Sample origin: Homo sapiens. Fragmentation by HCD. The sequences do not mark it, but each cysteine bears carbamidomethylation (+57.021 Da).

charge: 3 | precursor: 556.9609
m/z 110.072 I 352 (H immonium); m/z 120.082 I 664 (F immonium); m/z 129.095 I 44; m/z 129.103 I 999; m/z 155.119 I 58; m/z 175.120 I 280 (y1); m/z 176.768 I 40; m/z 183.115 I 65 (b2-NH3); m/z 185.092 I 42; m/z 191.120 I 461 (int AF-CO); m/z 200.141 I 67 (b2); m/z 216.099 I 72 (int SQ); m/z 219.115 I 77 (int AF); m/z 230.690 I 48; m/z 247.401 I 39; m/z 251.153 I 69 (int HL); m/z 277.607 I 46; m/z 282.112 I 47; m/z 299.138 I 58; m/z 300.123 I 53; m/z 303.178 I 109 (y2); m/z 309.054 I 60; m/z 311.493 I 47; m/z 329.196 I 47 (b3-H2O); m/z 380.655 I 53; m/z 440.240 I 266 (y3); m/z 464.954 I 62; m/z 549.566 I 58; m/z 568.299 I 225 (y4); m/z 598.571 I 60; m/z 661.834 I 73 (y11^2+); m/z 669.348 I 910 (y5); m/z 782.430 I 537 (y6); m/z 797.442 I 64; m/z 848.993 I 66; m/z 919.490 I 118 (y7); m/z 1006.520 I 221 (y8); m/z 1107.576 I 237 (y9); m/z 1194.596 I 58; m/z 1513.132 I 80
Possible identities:
#1 KAFSQTSHLTQHQR [99%]
PTMs: none
Theoretical neutral mass: 1667.8492 Da
Mass error: +7.0 ppm
Share of listed intensity explained: 70%
Bond coverage: 11 of 13
Neutral mass: 1667.861 Da
Residues whose order the peaks leave open: K1-A2, S4-Q5